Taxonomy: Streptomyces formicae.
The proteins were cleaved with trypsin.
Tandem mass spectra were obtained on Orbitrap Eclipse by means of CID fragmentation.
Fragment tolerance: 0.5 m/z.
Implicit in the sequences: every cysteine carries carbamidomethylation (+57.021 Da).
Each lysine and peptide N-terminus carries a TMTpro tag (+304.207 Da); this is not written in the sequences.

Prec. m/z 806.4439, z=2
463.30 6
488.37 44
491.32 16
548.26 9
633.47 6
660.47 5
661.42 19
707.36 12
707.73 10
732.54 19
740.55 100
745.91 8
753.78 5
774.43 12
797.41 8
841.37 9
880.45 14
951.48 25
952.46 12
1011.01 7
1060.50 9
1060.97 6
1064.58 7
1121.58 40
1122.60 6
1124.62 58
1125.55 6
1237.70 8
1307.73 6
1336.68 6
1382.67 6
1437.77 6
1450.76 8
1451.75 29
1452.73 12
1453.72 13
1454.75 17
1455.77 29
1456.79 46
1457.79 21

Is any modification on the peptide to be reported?
None to report.

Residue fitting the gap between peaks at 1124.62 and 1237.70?
Spacing 113.08 -> leucine or isoleucine (L/I), residue mass 113.08.

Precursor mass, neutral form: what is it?
By the relation M = (m/z − 1.00728) × 2, M is 1610.873 Da.

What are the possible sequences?
WGIAGYGDIVTR (0.99)

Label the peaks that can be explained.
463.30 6 a1
488.37 44 y4
491.32 16 b1
548.26 9 b2
633.47 6 a3
660.47 5 y6
661.42 19 b3
707.36 12 unknown
707.73 10 unknown
732.54 19 b4
740.55 100 unknown
745.91 8 unknown
753.78 5 unknown
774.43 12 unknown
797.41 8 precursor-H2O++
841.37 9 unknown
880.45 14 y8
951.48 25 y9
952.46 12 unknown
1011.01 7 unknown
1060.50 9 unknown
1060.97 6 unknown
1064.58 7 y10
1121.58 40 y11
1122.60 6 y11 iso1
1124.62 58 b8
1125.55 6 b8 iso1
1237.70 8 b9
1307.73 6 unknown
1336.68 6 b10
1382.67 6 unknown
1437.77 6 b11
1450.76 8 unknown
1451.75 29 unknown
1452.73 12 unknown
1453.72 13 unknown
1454.75 17 unknown
1455.77 29 unknown
1456.79 46 unknown
1457.79 21 unknown

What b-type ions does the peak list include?
b1, b2, b3, b4, b8, b9, b10 and b11.